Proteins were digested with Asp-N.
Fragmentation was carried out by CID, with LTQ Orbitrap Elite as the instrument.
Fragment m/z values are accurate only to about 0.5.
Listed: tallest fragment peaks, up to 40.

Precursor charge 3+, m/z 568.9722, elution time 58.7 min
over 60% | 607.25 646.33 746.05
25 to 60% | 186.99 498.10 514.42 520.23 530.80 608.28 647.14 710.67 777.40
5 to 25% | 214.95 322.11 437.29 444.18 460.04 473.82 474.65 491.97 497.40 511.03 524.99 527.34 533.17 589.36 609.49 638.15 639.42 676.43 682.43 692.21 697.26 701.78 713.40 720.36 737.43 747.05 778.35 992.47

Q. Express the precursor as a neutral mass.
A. 1703.895 Da = 3 × (m/z − 1.00728).

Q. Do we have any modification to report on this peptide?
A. No modification to report.

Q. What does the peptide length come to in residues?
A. It has 16 residues.

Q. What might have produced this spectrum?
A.
- DVAKNGKSQGLGLDRF	0.99

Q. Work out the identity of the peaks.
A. 322.11 -> y2, 437.29 -> y3, 607.25 -> y5, 720.36 -> y6, 777.40 -> y7, 992.47 -> y9, 646.33 -> y12^2, 710.67 -> y13^2, 746.05 -> y14^2, 530.80 -> y15^3, 214.95 -> b2, 713.40 -> b7, 692.21 -> b14^2, 533.17 -> y4-NH3, 186.99 -> a2, 589.36 -> y11^2 or y5-H2O, 608.28 -> y5 isotope, 778.35 -> y7 isotope

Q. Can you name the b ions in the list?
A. b2, b7 and b14.

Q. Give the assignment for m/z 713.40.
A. Ion: b7. m/z: 713.40. Corresponds to the first 7 residues (DVAKNGK), charge 1+.

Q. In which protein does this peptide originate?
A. Hydroxymethylglutaryl-CoA synthase (hcs1, P54874), residues 229 to 244.